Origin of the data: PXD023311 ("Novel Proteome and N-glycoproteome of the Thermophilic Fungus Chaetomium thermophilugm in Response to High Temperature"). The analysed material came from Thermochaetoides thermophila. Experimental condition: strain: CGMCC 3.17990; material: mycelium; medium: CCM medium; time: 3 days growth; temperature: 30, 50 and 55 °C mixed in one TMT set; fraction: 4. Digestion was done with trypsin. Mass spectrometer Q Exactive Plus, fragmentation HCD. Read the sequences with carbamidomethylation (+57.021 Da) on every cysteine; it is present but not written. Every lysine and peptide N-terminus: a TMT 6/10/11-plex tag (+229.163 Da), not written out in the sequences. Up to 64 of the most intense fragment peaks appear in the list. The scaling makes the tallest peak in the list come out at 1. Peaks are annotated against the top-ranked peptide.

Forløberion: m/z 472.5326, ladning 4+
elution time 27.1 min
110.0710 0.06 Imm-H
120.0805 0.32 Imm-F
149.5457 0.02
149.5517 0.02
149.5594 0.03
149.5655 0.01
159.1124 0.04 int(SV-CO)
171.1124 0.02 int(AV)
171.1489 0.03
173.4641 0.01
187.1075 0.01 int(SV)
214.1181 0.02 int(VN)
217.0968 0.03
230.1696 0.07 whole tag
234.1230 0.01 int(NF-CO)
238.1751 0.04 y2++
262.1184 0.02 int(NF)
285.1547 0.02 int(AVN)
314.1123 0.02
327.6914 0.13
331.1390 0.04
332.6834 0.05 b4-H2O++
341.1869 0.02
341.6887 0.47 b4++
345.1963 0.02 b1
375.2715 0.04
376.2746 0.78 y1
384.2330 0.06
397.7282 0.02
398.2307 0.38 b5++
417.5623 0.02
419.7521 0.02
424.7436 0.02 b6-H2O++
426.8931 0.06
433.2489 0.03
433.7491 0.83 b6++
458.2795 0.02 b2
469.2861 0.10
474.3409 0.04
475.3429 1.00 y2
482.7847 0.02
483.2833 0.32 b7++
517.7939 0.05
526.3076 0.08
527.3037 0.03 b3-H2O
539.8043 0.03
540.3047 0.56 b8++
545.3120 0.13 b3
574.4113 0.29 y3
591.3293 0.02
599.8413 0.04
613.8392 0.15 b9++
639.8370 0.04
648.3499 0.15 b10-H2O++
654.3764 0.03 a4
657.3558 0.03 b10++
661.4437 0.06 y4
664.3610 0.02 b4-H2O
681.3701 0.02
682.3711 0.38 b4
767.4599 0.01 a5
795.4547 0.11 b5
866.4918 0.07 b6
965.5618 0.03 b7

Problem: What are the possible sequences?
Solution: DLSHIAVNFSVVK - confident, 99%